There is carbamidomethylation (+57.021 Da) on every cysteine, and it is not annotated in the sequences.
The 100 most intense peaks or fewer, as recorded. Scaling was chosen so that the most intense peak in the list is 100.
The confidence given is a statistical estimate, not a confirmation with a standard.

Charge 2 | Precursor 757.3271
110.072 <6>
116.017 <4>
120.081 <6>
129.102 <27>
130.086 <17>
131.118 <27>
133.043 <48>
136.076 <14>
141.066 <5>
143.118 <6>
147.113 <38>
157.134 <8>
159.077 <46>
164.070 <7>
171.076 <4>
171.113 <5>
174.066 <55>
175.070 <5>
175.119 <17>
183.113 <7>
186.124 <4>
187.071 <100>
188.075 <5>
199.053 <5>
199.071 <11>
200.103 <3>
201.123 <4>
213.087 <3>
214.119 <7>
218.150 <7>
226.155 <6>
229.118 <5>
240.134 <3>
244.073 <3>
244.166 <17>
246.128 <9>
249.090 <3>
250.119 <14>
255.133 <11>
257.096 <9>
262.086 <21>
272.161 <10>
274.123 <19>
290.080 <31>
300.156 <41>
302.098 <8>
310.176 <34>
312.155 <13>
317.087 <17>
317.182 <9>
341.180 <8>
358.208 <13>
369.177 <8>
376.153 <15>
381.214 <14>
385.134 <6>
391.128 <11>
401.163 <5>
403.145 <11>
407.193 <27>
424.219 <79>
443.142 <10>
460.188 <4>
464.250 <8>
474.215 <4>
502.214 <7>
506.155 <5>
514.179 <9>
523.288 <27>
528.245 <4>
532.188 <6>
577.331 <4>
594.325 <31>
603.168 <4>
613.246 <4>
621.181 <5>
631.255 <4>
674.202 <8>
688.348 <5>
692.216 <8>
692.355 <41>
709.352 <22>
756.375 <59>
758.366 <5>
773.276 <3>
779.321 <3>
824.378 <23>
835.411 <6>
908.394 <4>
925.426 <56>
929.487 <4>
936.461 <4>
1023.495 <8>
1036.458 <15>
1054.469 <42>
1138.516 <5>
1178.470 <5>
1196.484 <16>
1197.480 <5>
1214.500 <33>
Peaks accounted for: 147.113 (y1+ +K); 310.176 (y2+ +Y); 424.219 (y3+ +N); 523.288 (y4+ +V); 594.325 (y5+ +A); 709.352 (y6+ +D); 824.378 (y7+ +D); 925.426 (y8+ +T); 1054.469 (y9+ +E); 1214.500 (y10+ +C); 187.071 (b2+ +DA); 300.156 (b3+ +L); 460.188 (b4+ +C); 129.102 (y1-H2O+); 130.086 (y1-NH3+); 407.193 (y3-NH3+); 908.394 (y8-NH3+); 1036.458 (y9-H2O+); 1196.484 (y10-H2O+); 159.077 (a2+); 272.161 (a3+); 143.118 (int. AV-CO); 171.113 (int. AV); 186.124 (int. VN-CO); 214.119 (int. VN); 246.128 (int. LC-CO); 262.086 (int. CE-CO); 274.123 (int. LC); 290.080 (int. CE); 302.098 (int. DDA); 391.128 (int. CET); 403.145 (int. TDDA); 506.155 (int. CETD); 133.043 (immonium C(cam)); 136.076 (immonium Y); 188.075 (b2+ iso1); 1197.480 (y10-H2O+ iso1)
Best hit: DALCETDDAVNYK
Conf.: 0.99
Calculated mass: 1512.6402 Da
Mass error: -0.4 ppm
Matched intensity: 60%
Backbone bonds with an ion: 11 of 12
Measured neutral mass: 1512.640 Da

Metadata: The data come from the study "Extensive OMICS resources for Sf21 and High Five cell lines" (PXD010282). Organisms in this study: Spodoptera frugiperda and Trichoplusia ni. Conditions of this sample: strain: Sf21; material: cells; extract: tryptic peptides, high pH reversed-phase prefractionated; method: MaxQuant Andromeda peak list, HCD FTMS. The sample was digested using trypsin. Where isotope peaks gave a fragment's charge, it was converted to its singly charged m/z.